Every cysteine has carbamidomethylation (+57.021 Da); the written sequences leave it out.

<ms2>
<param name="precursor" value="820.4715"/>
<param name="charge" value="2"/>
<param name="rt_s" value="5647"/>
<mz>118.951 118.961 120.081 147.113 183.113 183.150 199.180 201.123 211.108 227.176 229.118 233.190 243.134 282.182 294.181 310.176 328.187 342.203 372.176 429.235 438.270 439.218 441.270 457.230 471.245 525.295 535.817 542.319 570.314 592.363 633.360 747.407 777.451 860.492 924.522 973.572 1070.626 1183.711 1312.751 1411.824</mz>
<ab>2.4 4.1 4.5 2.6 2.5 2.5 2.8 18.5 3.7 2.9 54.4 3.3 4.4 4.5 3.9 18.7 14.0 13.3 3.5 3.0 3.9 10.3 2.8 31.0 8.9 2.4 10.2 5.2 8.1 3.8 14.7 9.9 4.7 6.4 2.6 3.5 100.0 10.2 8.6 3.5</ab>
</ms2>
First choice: EVVELPLLNPELFK - high
PTMs: none | Calculated mass: 1638.9233 Da | Source protein: Rpt-4 (WBGene00099653, A0A2A6B3R5) | Organism: Pristionchus pacificus | Residues whose order the peaks leave open: E1-V2, P10-L12
Assigned peaks: {"y1": 147.113, "y2": 294.181, "y5": 633.360, "y6": 747.407, "y7": 860.492, "y8": 973.572, "y9": 1070.626, "y9^2+": 535.817, "y10": 1183.711, "y10^2+": 592.363, "y11": 1312.751, "y12": 1411.824, "b2": 229.118, "b3": 328.187, "b4": 457.230, "b5": 570.314, "b2-H2O": 211.108, "b3-H2O": 310.176, "b4-H2O": 439.218, "a2": 201.123, "a4": 429.235, "a5": 542.319, "internal LL-CO": 199.180, "internal LL": 227.176, "internal EL": 243.134, "internal VEL": 342.203, "internal PLLN": 438.270, "internal VVEL": 441.270, "immonium F": 120.081}

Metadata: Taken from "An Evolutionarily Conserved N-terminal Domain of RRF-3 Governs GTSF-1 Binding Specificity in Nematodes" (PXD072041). Species in the dataset: Caenorhabditis briggsae and Pristionchus pacificus. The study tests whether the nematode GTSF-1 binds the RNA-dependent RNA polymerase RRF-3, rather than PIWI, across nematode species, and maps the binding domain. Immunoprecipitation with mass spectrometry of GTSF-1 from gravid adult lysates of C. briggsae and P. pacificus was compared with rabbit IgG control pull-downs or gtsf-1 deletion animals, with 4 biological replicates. Digestion: trypsin. The instrument in this experiment was Q Exactive Plus; ions were fragmented by HCD.